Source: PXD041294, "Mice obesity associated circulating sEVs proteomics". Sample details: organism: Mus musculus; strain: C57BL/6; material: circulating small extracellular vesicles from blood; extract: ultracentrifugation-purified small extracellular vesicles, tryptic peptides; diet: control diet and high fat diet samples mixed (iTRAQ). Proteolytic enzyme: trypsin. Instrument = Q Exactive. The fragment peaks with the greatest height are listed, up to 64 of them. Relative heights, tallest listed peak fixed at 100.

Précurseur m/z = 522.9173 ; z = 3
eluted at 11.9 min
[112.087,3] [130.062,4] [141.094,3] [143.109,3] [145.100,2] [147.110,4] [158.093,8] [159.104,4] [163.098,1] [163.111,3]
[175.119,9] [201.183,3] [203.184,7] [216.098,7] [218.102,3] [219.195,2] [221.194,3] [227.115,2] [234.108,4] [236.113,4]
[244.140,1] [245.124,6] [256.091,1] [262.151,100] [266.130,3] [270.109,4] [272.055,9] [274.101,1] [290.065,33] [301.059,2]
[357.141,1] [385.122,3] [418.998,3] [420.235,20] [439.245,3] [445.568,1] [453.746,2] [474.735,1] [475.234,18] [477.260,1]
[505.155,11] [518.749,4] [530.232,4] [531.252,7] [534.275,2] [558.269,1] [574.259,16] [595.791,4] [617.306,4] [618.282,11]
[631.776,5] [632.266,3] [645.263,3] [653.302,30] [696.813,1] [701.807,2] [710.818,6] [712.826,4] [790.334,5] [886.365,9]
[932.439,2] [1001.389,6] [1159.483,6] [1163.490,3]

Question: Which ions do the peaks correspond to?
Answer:
175.119  y1 +R
262.151  y2 +S
531.252  y5 +PGD
266.130  y5++
618.282  y6 +S
790.334  y8 +GD
574.259  y12++
420.235  b1 +[+304.2054]-D
477.260  b2 +G
534.275  b3 +G
475.234  b7++
518.749  b8++ +S
595.791  b10++ +PG
653.302  b11++ +D
696.813  b12++ +S
158.093  y1-NH3
244.140  y2-H2O
245.124  y2-NH3
932.439  b7-NH3
558.269  b9-H2O++
270.109  PGD internal
357.141  GDSP internal
112.087  imm R-NH3

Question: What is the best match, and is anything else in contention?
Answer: [+304.2054]-DGGSRGDSPGDSR (99%)

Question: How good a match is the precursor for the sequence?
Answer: Since the calculated m/z is 522.9185, the error works out to -2.3 ppm.